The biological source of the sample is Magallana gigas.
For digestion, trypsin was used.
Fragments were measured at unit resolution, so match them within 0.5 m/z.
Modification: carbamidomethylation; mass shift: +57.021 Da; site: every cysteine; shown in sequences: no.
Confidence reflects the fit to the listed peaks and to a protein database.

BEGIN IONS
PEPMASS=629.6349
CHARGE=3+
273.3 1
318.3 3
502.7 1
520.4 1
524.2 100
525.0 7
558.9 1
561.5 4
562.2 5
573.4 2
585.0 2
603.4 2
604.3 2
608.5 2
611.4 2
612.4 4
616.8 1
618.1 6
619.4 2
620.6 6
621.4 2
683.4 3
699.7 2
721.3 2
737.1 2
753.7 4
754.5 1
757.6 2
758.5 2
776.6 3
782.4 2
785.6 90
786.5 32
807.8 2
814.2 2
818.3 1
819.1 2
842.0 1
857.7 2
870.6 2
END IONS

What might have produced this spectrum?
FGIPM(+15.99)GYGGPHAGFFSTK (confident)

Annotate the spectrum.
737.1,y14(2+)
785.6,y15(2+)
524.2,y15(3+)
870.6,y17(2+)
318.3,b3
782.4,b7
611.4,y5-H2O